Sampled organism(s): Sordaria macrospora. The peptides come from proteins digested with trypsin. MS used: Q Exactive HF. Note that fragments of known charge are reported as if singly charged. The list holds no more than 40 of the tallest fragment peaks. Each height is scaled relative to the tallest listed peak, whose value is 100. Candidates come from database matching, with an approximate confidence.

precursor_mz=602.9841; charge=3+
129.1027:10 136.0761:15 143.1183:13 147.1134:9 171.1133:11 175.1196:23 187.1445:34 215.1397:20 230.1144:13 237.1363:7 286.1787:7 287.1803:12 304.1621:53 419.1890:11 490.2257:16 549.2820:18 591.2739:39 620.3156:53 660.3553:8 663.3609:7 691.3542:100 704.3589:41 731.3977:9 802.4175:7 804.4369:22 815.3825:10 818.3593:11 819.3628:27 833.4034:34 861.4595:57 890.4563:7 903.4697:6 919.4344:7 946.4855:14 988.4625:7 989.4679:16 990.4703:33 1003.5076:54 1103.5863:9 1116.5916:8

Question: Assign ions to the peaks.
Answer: 175.1196 (y1) | 304.1621 (y2) | 419.1890 (y3) | 490.2257 (y4) | 591.2739 (y5) | 704.3589 (y6) | 833.4034 (y7) | 946.4855 (y8) | 1003.5076 (y9) | 1116.5916 (y10) | 237.1363 (b2) | 549.2820 (b6) | 620.3156 (b7) | 691.3542 (b8) | 804.4369 (b9) | 861.4595 (b10) | 1103.5863 (b12) | 663.3609 (a8) | 143.1183 (internal IG-CO) | 171.1133 (internal IG) | 187.1445 (internal LT-CO) | 215.1397 (internal LT) | 286.1787 (internal LTA)

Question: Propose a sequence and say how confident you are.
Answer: HVSPAGAAIGLELTADER
Match confidence: high, 99%
Close rivals: nothing close

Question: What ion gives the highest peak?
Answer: For m/z 691.3542, the assignment is b8: the first 8 residues (HVSPAGAA), charge 1+.